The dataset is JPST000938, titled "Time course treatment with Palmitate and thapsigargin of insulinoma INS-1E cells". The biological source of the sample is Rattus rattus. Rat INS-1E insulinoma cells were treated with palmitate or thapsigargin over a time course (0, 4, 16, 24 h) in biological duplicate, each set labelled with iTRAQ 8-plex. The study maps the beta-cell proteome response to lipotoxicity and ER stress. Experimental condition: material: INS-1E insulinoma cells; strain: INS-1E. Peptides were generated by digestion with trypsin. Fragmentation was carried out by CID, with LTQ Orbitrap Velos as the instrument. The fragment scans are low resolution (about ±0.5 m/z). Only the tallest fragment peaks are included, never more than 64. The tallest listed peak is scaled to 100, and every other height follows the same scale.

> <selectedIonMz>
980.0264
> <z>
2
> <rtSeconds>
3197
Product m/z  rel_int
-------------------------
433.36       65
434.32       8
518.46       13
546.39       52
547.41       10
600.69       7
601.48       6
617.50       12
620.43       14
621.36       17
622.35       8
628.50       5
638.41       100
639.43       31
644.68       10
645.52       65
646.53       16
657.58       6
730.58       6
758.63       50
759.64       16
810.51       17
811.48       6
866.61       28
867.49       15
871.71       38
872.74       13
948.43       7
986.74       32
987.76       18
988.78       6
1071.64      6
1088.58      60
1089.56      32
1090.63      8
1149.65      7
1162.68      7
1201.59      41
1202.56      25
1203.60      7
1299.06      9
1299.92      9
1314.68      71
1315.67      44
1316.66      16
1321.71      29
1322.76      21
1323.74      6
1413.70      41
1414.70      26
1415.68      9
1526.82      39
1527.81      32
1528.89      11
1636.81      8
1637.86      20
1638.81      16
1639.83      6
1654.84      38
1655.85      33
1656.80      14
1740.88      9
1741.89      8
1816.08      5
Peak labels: 638.41 -> y5, 810.51 -> y7, 1088.58 -> y9, 1201.59 -> y10, 1314.68 -> y11, 1413.70 -> y12, 1526.82 -> y13, 433.36 -> b1, 546.39 -> b2, 645.52 -> b3, 758.63 -> b4, 871.71 -> b5, 986.74 -> b6, 1149.65 -> b7, 1321.71 -> b9, 620.43 -> y5-H2O, 621.36 -> y5-NH3, 1071.64 -> y9-NH3, 628.50 -> b3-NH3, 518.46 -> a2, 617.50 -> a3, 730.58 -> a4, 434.32 -> b1 M+1, 547.41 -> b2 M+1, 622.35 -> y5-NH3 M+1, 639.43 -> y5 M+1, 646.53 -> b3 M+1, 759.64 -> b4 M+1, 811.48 -> y7 M+1, 872.74 -> b5 M+1, 987.76 -> b6 M+1, 1089.56 -> y9 M+1, 1202.56 -> y10 M+1, 1315.67 -> y11 M+1, 1322.76 -> b9 M+1, 1414.70 -> y12 M+1, 1527.81 -> y13 M+1
Top hit: [+304.2054]-QLVLIDYGDQYTAR, near certain, 99%
Modifications: an iTRAQ 8-plex tag on the N-terminus; Molecular formula: C81[13C]7H139N22[15N]O27; Calculated mass: 1958.0416 Da; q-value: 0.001; Protein match: Nucleoside diphosphate kinase homolog 7 (Nme7, Q9QXL7); Position in protein: 91-104; Order taken from the database: G8-D9, Q10-R14